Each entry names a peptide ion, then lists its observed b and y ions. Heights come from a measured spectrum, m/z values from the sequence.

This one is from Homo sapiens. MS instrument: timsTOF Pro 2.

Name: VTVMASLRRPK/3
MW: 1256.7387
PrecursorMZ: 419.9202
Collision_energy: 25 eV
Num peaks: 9
335.230 47 y_5^2+
378.746 36 y_6^2+
414.264 26 y_7^2+
479.784 54 y_8^2+
502.269 39 b_5
529.319 100 y_9^2+
579.842 76 y_10^2+
702.385 7 b_7
827.521 13 y_7

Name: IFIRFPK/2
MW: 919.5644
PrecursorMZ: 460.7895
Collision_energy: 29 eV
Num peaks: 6
391.234 39 y_3
530.345 67 b_4
547.335 94 y_4
660.419 91 y_5
677.413 61 b_5
807.488 100 y_6

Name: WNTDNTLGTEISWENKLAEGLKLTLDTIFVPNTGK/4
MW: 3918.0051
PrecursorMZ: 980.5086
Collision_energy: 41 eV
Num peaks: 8
301.130 98 b_2
381.711 59 y_7^2+
517.204 48 b_4
762.414 54 y_7
959.038 57 y_18^2+
1091.573 50 y_10
1130.529 100 b_20^2+
1204.657 48 y_11

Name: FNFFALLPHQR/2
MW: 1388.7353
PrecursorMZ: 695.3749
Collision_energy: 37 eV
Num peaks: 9
262.119 25 b_2
409.187 72 b_3
537.289 14 y_4
627.293 62 b_5
650.373 69 y_5
763.457 26 y_6
834.494 100 y_7
981.563 59 y_8
1128.631 12 y_9

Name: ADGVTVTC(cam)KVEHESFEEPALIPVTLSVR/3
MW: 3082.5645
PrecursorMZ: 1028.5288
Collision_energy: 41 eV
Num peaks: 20
442.782 41 y_8^2+
543.277 37 b_6
575.351 56 y_5
583.369 61 y_11^2+
647.890 38 y_12^2+
771.472 59 y_7
830.885 68 b_15^2+
884.556 59 y_8
895.407 82 b_16^2+
932.451 17 b_9
959.928 69 b_17^2+
1043.973 14 b_19^2+
1068.678 15 y_10
1157.057 100 b_21^2+
1160.562 99 b_11
1165.730 89 y_11
1205.583 30 b_22^2+
1271.155 21 y_22^2+
1294.773 32 y_12
1455.234 28 b_27^2+

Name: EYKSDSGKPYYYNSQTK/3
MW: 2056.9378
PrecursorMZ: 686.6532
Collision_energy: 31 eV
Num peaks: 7
577.294 37 y_5
582.272 100 y_9^2+
740.357 37 y_6
819.376 70 y_14^2+
883.423 47 y_15^2+
903.421 54 y_7
1066.484 51 y_8

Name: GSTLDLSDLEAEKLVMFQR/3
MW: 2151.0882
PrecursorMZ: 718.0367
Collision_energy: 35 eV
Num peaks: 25
246.108 17 b_3
303.178 18 y_2
450.246 61 y_3
474.219 35 b_5
525.792 30 y_8^2+
561.310 67 y_9^2+
581.286 52 y_4
587.304 18 b_6
625.832 9 y_10^2+
680.355 86 y_5
682.374 42 y_11^2+
739.887 17 y_12^2+
783.403 34 y_13^2+
793.439 47 y_6
839.945 57 y_14^2+
897.459 100 y_15^2+
902.447 9 b_9
921.534 43 y_7
954.001 63 y_16^2+
1004.525 48 y_17^2+
1050.576 10 y_8
1121.614 39 y_9
1250.656 18 y_10
1363.740 20 y_11
1478.767 8 y_12